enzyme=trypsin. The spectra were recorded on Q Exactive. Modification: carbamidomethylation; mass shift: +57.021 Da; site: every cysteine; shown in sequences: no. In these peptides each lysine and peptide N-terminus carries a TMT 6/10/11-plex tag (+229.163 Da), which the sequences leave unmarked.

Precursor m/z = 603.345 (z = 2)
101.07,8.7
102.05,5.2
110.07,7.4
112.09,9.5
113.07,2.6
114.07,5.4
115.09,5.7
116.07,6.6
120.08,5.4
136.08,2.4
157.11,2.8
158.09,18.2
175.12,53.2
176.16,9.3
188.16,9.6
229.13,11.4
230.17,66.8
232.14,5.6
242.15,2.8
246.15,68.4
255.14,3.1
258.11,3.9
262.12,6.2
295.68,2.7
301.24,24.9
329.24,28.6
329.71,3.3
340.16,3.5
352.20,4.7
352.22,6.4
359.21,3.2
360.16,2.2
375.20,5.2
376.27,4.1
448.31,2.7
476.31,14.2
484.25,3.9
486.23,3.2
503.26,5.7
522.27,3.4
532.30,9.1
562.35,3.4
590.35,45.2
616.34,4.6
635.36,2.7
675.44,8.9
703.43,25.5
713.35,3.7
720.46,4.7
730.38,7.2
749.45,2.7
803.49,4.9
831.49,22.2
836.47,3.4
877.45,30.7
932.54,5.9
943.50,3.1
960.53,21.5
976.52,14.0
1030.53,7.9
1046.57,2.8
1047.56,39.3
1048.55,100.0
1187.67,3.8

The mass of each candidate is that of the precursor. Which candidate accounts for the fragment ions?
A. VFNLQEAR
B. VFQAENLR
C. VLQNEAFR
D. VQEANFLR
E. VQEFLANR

The answer is A. Matched b and y ion counts: 13 for A, 5 for B, 4 for C, 4 for D and 4 for E.

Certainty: 99%
Peak assignments: [(101.07, "immonium Q"), (102.05, "immonium E"), (112.09, "immonium R-NH3"), (120.08, "immonium F"), (157.11, "y1-H2O"), (158.09, "y1-NH3"), (175.12, "y1"), (229.13, "y2-NH3"), (230.17, "whole tag"), (242.15, "internal LQ"), (246.15, "y2"), (258.11, "internal QE"), (262.12, "internal FN"), (301.24, "a1"), (329.24, "b1"), (375.20, "y3"), (448.31, "a2"), (476.31, "b2"), (486.23, "y4-NH3"), (503.26, "y4"), (562.35, "a3"), (590.35, "b3"), (616.34, "y5"), (675.44, "a4"), (703.43, "b4"), (713.35, "y6-NH3"), (730.38, "y6"), (803.49, "a5"), (831.49, "b5"), (877.45, "y7"), (932.54, "a6"), (943.50, "b6-NH3"), (960.53, "b6")]